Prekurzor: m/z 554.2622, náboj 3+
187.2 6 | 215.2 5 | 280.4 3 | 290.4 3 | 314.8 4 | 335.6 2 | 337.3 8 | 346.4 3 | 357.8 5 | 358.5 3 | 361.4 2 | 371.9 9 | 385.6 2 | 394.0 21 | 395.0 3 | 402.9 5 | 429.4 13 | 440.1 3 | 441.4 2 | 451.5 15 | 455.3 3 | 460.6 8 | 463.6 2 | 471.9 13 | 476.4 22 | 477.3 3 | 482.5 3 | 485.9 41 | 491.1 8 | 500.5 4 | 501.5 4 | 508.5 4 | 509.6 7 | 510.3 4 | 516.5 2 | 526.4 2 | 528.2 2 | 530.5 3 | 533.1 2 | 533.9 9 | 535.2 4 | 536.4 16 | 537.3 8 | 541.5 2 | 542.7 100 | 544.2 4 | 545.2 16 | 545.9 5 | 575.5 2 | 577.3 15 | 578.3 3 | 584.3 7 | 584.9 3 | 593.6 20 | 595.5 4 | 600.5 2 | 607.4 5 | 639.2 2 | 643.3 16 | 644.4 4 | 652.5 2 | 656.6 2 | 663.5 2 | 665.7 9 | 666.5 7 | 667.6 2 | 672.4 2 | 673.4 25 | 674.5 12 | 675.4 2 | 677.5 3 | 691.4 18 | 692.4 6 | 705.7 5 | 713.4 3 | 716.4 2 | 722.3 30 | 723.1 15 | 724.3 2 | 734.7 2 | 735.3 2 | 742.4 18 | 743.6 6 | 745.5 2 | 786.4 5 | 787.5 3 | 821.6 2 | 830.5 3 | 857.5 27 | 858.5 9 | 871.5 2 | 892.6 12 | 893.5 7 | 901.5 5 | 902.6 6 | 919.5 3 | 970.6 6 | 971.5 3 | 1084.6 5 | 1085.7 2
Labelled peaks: 476.4 [y3+], 577.3 [y4+], 691.4 [y5+], 919.5 [y7+], 643.3 [b6+], 742.4 [b7+], 371.9 [b7++], 857.5 [b8+], 429.4 [b8++], 970.6 [b9+], 485.9 [b9++], 1084.6 [b10+], 542.7 [b10++], 593.6 [b11++], 673.4 [y5-H2O+], 786.4 [y6-H2O+], 533.9 [b10-H2O++], 477.3 [y3+ isotope], 578.3 [y4+ isotope], 644.4 [b6+ isotope], 674.5 [y5-H2O+ isotope], 692.4 [y5+ isotope], 743.6 [b7+ isotope], 858.5 [b8+ isotope], 971.5 [b9+ isotope], 1085.7 [b10+ isotope]
Top hit: DGHGYLVDLNTWDR 0.99
Molecular formula: C73H105N21O24; Precursor error: +0.4 ppm; Explained intensity: 51%; Measured neutral mass: 1659.765 Da

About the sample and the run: Organisms in this study: Bathymodiolus thermophilus and Bathymodiolus azoricus. Sample conditions: material: gill tissue. The peptides come from proteins digested with trypsin. Expect fragment mass errors of up to 0.5 m/z.